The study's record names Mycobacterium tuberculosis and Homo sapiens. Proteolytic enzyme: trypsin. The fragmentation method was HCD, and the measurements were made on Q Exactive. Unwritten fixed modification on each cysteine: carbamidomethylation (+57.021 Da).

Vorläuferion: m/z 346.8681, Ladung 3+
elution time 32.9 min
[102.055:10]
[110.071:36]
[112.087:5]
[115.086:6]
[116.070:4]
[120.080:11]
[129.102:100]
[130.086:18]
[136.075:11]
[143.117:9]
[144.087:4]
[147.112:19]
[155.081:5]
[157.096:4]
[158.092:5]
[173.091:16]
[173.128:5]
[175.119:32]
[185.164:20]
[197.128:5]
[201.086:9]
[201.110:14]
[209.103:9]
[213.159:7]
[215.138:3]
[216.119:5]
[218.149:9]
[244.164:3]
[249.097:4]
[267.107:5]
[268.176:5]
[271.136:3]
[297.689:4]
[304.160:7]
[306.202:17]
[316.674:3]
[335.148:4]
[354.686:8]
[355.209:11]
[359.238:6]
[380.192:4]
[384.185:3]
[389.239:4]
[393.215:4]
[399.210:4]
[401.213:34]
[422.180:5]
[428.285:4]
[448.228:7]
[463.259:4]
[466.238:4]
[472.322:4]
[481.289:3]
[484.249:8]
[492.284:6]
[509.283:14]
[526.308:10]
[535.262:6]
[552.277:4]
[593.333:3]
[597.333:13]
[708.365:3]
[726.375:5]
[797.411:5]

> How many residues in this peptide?
9 residues in total.

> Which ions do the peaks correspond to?
129.10: y1-H2O; 110.07: H immonium; 147.11: y1; 130.09: y1-NH3; 597.33: y5; 355.21: y3; 102.06: E immonium; 218.15: y2; 484.25: y4; 354.69: y6-H2O++; 726.38: y6; 797.41: y7; 399.21: y7++; 466.24: y4-H2O; 380.19: internal IEH; 463.26: y8++; 708.37: y6-H2O

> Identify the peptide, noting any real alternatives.
* LKAEIEHAK, probability 99%

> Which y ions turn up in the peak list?
y1, y2, y3, y4, y5, y6, y7 and y8.

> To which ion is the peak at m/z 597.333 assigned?
You are looking at y5 at m/z 597.333, which corresponds to the last 5 residues (IEHAK), charge 1+.

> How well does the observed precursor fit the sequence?
Theoretical m/z = 346.8696, thus error = -4.3 ppm.

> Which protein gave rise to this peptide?
Keratin, type II cuticular Hb4 (KRT84, Q9NSB2, Homo sapiens), residues 391 to 399.